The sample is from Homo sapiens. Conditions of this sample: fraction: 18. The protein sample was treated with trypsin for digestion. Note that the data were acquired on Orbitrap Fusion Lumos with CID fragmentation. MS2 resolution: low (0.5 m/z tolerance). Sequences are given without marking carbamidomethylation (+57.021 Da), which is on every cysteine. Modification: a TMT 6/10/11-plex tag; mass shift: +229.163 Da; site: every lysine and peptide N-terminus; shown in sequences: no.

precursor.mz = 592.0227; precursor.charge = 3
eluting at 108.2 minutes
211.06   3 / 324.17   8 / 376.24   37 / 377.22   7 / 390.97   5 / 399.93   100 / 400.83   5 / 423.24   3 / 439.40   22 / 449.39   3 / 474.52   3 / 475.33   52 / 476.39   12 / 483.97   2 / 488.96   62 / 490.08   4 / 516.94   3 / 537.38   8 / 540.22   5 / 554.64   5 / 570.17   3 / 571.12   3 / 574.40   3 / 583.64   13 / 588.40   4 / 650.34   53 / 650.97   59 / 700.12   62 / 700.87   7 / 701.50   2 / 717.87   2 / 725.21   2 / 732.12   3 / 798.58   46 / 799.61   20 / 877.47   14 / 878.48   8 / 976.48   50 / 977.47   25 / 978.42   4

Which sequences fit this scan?
SLCSEAVPLLVK, 99%

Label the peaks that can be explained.
y1: 376.24
y1 isotope: 377.22
y5(2+): 399.93
b6(2+): 439.40
y6(2+): 449.39
y2: 475.33
y2 isotope: 476.39
b7(2+): 488.96
b8(2+): 537.38
y3: 588.40
b10(2+): 650.34
b11(2+): 700.12
y4: 701.50
y5: 798.58
y5 isotope: 799.61
b6: 877.47
b6 isotope: 878.48
b7: 976.48
b7 isotope: 977.47

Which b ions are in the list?
b6, b7, b8, b10 and b11.

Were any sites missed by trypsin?
No.

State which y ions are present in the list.
y1, y2, y3, y4, y5 and y6.